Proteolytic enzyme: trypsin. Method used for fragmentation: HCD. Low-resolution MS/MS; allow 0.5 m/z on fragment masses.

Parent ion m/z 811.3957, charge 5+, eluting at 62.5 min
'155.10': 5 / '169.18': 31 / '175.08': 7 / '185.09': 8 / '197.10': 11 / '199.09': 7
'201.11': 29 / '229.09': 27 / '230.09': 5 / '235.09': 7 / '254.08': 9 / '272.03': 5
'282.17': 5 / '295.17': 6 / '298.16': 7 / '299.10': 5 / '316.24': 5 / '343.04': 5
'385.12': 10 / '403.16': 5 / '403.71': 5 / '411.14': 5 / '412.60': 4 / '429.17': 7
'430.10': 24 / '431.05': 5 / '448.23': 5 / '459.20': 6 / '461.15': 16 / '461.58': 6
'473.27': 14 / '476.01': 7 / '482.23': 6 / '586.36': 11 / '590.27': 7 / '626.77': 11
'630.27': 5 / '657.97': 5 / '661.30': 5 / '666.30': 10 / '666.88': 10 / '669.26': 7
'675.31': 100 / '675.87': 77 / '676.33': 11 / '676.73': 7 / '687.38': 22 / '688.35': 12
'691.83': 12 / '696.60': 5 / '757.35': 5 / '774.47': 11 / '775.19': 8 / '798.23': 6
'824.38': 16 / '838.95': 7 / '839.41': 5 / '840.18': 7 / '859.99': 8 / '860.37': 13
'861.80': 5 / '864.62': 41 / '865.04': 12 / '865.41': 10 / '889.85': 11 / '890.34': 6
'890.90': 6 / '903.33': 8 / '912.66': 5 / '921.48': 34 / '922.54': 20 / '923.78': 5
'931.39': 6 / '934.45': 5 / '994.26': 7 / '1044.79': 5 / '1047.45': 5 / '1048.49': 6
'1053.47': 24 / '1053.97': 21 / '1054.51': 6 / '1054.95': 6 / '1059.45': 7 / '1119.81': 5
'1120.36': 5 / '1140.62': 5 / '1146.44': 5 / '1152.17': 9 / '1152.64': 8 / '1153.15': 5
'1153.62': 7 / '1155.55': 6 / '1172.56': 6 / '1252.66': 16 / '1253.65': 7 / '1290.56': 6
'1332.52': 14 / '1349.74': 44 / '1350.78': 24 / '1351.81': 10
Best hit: VESSPVPGGTYNALC(+57.02)IKDEEKPC(+57.02)GDPPSFPHTILQGR (almost certain, 99%)
PTMs: carbamidomethylation on C15 and carbamidomethylation on C23
Molecular formula: C176H274N48O58S2
Theoretical neutral mass: 4051.9408 Da
Precursor error: +0.3 ppm
Share of listed intensity explained: 41%
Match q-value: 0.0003
Observed mass: 4051.942 Da
Assigned peaks: 175.08 y1, 201.11 a2, 229.09 b2, 298.16 b3-H2O, 316.24 b3, 385.12 b4-H2O, 403.16 b4, 461.15 y8^2, 473.27 y4, 482.23 b5-H2O, 586.36 y5, 626.77 y11^2, 675.31 y12^2, 687.38 y6, 688.35 y6 iso1, 824.38 y7, 889.85 y16^2, 921.48 y8, 922.54 y8 iso1, 1140.62 y20^2, 1152.17 y31^3, 1155.55 y10, 1252.66 y11, 1253.65 y11 iso1, 1349.74 y12, 1350.78 y12 iso1